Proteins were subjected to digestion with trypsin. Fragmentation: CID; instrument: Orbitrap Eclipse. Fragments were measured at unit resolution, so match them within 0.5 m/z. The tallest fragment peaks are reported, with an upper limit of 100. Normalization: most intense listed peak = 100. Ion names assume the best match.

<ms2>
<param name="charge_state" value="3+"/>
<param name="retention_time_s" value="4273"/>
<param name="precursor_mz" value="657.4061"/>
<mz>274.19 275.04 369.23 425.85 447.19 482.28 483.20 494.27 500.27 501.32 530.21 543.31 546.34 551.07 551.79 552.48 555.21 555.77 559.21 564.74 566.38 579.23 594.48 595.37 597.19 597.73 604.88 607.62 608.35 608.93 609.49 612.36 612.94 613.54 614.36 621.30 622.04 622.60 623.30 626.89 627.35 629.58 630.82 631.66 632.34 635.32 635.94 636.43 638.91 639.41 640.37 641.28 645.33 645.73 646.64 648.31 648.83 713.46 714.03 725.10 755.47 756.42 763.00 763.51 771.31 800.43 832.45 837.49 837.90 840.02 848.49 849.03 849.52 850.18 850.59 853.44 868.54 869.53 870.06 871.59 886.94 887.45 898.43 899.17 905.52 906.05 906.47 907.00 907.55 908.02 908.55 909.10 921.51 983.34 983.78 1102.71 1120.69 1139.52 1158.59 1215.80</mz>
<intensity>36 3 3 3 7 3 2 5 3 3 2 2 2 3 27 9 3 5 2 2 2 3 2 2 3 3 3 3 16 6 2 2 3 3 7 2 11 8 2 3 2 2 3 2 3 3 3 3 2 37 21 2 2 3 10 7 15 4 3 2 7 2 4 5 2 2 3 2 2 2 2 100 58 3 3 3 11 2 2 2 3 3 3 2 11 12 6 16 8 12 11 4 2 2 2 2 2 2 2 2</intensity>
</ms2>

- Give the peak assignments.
  y2+ 274.19 | y7+ 755.47 | y8+ 868.54 | y10+ 1120.69 | b4+ 1102.71 | b5+ 1215.80 | b10++ 849.03 | b4++ or y10-H2O++ 551.79 | b5++ or y11-H2O++ 608.35 | y7+ iso1 756.42 | y8+ iso1 869.53

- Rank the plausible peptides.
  {"(tmtpro)-K(tmtpro)LHDLPIVGDVR": 0.99}

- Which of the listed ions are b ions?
  b4, b5 and b10.